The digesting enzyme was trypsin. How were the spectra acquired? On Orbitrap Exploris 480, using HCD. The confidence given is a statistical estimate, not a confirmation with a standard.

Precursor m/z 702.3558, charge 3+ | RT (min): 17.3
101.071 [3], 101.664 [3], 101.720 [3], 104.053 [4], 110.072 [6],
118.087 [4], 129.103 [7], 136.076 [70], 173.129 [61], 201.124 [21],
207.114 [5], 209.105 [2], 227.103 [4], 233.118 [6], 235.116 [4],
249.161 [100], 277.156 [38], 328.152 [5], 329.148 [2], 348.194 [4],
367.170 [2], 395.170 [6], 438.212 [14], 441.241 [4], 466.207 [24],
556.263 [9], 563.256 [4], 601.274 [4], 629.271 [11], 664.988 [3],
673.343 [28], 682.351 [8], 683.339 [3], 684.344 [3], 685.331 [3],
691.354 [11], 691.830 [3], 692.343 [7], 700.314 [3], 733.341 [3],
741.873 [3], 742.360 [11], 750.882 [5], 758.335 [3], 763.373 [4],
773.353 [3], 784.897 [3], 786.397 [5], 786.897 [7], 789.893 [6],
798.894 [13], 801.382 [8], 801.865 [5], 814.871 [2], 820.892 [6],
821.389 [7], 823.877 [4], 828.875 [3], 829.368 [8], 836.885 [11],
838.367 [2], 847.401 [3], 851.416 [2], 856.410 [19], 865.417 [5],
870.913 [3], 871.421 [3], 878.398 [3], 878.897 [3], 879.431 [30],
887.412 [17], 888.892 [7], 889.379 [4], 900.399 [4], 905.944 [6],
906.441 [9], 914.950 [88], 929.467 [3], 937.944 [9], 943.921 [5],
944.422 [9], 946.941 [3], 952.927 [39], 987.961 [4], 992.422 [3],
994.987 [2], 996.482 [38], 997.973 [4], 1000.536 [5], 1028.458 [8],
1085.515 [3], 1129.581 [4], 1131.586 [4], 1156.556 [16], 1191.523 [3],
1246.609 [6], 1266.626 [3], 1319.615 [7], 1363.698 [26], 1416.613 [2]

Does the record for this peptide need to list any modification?
Negative.

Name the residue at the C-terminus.
It is valine (V).

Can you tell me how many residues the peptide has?
19 residues.

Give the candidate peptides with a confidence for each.
IYAGEAHPHEAQKPETLDV, probability 99%

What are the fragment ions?
101.07 -> imm(Q); 110.07 -> imm(H); 118.09 -> y(1); 136.08 -> imm(Y); 209.11 -> int(AH); 227.10 -> int(PE); 233.12 -> y(2); 249.16 -> a(2); 277.16 -> b(2); 328.15 -> int(PET); 329.15 -> int(EAQ); 348.19 -> b(3); 395.17 -> int(GEAH); 466.21 -> int(HEAQ); 556.26 -> int(PETLD); 673.34 -> y(6); 682.35 -> y(12)²⁺; 691.35 -> int(PHEAQK); 741.87 -> y(13)-H2O²⁺; 742.36 -> b(7); 750.88 -> y(13)²⁺; 786.40 -> y(14)²⁺; 786.90 -> y(14)²⁺ iso1; 820.89 -> b(15)-H2O²⁺; 821.39 -> b(8)-H2O; 870.91 -> y(16)-NH3²⁺; 871.42 -> b(16)-H2O²⁺; 879.43 -> y(16)²⁺; 905.94 -> y(17)-H2O²⁺; 906.44 -> y(17)-NH3²⁺; 914.95 -> y(17)²⁺; 987.96 -> y(18)-NH3²⁺; 996.48 -> y(18)²⁺; 1000.54 -> y(9); 1129.58 -> y(10); 1266.63 -> y(11); 1363.70 -> y(12)

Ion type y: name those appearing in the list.
y1, y2, y6, y9, y10, y11, y12, y13, y14, y16, y17 and y18.

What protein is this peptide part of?
Large ribosomal subunit protein uL13 (rplM, A0A4P6HM15, Solidesulfovibrio carbinolicus), residues 124 to 142.